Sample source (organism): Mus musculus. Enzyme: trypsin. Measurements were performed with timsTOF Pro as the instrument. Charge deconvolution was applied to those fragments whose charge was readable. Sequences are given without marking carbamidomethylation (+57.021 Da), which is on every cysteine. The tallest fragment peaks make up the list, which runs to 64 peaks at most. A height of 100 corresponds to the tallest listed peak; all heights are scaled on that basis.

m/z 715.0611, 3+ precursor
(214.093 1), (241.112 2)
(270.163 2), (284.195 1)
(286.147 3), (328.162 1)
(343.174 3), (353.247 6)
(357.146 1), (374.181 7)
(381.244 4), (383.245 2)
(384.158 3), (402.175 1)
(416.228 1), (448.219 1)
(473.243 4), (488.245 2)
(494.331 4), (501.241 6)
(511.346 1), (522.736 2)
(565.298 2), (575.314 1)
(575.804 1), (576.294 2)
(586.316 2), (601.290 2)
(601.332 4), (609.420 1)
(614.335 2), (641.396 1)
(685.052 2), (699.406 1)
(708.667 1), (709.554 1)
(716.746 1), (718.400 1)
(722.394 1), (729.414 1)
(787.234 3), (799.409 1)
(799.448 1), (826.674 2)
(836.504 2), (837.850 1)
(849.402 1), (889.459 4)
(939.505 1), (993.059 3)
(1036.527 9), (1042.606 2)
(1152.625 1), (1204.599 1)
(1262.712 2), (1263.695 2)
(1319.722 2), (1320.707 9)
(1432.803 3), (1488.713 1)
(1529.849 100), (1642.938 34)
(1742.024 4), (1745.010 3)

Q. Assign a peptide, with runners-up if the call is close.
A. SAGWVIPIGLLFCKLSEPR
Match confidence: 0.99
Competing matches: nothing close

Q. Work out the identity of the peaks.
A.
488.245,y4
601.332,y5
729.414,y6
889.459,y7
1036.527,y8
575.314,y9^2
1262.712,y10
1319.722,y11
1432.803,y12
1529.849,y13
1642.938,y14
1742.024,y15
993.059,y17^2
402.175,b4
501.241,b5
614.335,b6
374.181,a4

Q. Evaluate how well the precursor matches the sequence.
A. Expected m/z 715.0626; deviation -2.1 ppm.